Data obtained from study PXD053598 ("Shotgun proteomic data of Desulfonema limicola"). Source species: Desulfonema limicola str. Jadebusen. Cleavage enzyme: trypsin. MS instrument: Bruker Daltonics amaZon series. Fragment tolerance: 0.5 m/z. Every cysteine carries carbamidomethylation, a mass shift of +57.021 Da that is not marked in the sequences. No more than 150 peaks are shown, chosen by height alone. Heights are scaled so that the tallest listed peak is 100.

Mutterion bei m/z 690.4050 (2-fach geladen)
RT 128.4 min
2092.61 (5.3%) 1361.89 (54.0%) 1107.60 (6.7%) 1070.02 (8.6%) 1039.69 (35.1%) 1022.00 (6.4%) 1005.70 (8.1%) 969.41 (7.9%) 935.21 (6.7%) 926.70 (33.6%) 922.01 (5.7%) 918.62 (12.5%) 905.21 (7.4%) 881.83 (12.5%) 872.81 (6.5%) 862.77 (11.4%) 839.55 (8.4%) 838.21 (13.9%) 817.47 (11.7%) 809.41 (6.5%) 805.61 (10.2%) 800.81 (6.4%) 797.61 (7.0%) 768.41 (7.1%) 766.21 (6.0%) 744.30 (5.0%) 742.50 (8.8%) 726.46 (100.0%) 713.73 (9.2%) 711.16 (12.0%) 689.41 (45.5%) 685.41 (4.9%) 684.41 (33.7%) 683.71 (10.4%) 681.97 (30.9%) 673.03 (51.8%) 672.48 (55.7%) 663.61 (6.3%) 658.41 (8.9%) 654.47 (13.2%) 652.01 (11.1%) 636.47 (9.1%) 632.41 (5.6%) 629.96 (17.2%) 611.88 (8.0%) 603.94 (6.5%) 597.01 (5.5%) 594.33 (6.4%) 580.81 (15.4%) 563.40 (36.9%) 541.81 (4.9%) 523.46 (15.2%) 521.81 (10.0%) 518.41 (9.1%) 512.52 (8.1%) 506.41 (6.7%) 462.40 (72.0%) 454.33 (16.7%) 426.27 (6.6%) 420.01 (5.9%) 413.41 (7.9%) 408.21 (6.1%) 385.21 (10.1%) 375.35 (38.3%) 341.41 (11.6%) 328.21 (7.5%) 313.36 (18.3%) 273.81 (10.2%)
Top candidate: AIGVLSLYTSTVR
How sure: firm, 99%
Also possible: -
Modifications: none | Formula: C62H106N16O19 | Monoisotopic mass: 1378.7820 Da | Bond coverage: 7 of 12 | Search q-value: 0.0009 | Species: Desulfonema limicola | Measured neutral mass: 1378.795 Da | Residues whose order the peaks leave open: A1-V4, T11-R13
Labelled peaks:
375.35  y3
462.40  y4
563.40  y5
726.46  y6
839.55  y7
926.70  y8
1039.69  y9
341.41  b4
454.33  b5
654.47  b7
817.47  b8
918.62  b9
1005.70  b10
523.46  b6-H2O
636.47  b7-H2O
313.36  a4
426.27  a5